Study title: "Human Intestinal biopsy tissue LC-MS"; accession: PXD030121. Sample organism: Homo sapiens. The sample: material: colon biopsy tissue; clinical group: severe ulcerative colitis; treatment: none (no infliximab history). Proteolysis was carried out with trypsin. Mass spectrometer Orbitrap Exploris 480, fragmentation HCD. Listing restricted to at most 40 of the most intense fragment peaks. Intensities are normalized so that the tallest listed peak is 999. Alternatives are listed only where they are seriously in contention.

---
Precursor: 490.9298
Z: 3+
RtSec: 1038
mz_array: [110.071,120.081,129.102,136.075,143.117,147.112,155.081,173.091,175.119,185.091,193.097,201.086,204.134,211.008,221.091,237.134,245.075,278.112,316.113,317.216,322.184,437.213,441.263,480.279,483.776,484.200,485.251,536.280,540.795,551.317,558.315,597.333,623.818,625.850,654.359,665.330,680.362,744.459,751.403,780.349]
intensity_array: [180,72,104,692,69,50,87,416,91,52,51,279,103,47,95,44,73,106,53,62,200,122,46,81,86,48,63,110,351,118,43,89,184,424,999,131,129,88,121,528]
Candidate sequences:
- YGGLNSGRPVTPPR (fairly confident)
PTMs: none | Chemical formula: C64H103N21O19 | Share of listed intensity explained: 46% | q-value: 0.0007 | Taxon: Homo sapiens | Precursor neutral mass: 1469.768 Da | Residues whose order the peaks leave open: S6-P13
Marked peaks:
imm(Y) 136.075
y1+ 175.119
a2+ 193.097
b2+ 221.091
b3+ 278.112
y9++ 483.776
precursor-NH3+++ 485.251
y10++ 540.795
y11++ 597.333
y12++ 625.850
y13++ 654.359